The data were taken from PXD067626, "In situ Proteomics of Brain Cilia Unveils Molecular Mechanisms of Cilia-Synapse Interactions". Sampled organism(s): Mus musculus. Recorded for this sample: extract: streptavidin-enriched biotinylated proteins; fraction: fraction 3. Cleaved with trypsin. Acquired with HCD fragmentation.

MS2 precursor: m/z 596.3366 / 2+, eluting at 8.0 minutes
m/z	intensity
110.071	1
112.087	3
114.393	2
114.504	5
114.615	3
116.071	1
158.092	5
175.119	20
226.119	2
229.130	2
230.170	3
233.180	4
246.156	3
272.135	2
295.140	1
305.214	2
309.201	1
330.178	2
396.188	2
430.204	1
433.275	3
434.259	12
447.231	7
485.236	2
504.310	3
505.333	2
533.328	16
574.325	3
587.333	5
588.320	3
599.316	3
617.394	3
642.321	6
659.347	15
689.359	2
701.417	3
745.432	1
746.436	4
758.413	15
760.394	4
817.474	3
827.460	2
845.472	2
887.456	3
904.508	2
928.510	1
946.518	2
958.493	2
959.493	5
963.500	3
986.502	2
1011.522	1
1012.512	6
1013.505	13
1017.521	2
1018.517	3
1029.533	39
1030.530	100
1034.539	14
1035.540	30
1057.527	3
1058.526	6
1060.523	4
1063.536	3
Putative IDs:
* (+304.21)-EVPAGSTAR (confidence 99%)
Chemical formula: C44[13C]7H87N13[15N]2O17 | Precursor mass error: +0.6 ppm | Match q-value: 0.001 | Measured neutral mass: 1190.659 Da | Order taken from the database: P3-A4, G5-S6
Ion assignments: [(175.119, "y(1)"), (246.156, "y(2)"), (659.347, "y(7)"), (330.178, "y(7)++"), (758.413, "y(8)"), (434.259, "b(1)"), (533.328, "b(2)"), (701.417, "b(4)"), (845.472, "b(6)"), (946.518, "b(7)"), (158.092, "y(1)-NH3"), (229.130, "y(2)-NH3"), (642.321, "y(7)-NH3"), (827.460, "b(6)-H2O"), (928.510, "b(7)-H2O"), (505.333, "a(2)"), (817.474, "a(6)"), (587.333, "prec-H2O++"), (226.119, "internal PAG"), (485.236, "internal PAGSTA"), (112.087, "R-NH3 immonium"), (305.214, "tag ion")]